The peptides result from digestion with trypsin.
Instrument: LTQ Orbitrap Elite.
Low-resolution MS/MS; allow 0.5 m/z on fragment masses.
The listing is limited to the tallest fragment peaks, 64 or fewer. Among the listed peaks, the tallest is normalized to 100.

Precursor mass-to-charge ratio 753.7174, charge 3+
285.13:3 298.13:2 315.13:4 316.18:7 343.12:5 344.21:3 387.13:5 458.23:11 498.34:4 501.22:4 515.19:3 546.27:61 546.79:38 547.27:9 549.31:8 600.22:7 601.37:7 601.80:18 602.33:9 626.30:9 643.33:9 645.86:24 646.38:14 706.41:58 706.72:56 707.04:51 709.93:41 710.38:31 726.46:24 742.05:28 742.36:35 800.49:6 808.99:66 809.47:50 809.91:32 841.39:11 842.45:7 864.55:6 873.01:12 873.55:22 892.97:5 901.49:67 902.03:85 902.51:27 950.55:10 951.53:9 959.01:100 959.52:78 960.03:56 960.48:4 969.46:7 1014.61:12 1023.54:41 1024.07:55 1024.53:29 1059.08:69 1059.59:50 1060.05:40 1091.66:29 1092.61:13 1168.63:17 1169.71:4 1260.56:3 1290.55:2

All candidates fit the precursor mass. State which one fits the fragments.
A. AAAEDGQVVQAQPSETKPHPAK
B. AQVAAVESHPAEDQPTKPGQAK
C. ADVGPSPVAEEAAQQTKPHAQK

(A)
Count of matched b and y ions: 21 for A, 3 for B and 3 for C.

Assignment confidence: 99%
Fragment matches: 298.13 y3-NH3, 315.13 y3, 343.12 b4, 458.23 b5, 515.19 b6, 546.27 y10++, 549.31 y5, 626.30 b7-NH3, 643.33 b7, 645.86 y12++, 706.41 y20+++, 709.93 y13++, 742.36 b8, 808.99 y15++, 841.39 b9, 842.45 b9 isotope, 873.01 y16++, 901.49 y17++, 959.01 y18++, 969.46 b10, 1014.61 y19-H2O++, 1023.54 y19++, 1059.08 y20++, 1091.66 y10, 1092.61 y10 isotope, 1168.63 b12, 1169.71 b12 isotope, 1290.55 y12